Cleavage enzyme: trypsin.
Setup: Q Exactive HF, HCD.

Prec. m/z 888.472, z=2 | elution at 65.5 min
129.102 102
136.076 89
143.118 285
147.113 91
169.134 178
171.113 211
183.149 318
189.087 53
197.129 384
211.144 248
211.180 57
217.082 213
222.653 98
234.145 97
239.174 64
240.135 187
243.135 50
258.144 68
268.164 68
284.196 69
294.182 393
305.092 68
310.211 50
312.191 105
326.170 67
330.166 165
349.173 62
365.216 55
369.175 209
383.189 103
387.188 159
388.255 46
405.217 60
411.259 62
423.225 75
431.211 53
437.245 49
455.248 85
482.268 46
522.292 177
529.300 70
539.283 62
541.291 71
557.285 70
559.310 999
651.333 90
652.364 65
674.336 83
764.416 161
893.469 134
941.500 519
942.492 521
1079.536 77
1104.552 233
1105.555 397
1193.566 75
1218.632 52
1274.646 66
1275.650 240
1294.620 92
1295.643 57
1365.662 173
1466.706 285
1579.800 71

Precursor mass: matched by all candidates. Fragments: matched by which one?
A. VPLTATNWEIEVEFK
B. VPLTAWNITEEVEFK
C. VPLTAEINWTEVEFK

A, namely VPLTATNWEIEVEFK.

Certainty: 90%
Assignments:
147.113 y1
294.182 y2
423.225 y3
522.292 y4
651.333 y5
764.416 y6
893.469 y7
1079.536 y8
1193.566 y9
1294.620 y10
1365.662 y11
1466.706 y12
1579.800 y13
197.129 b2
310.211 b3
411.259 b4
129.102 y1-H2O
405.217 y3-H2O
674.336 y11-H2O++
169.134 a2
312.191 internal PLT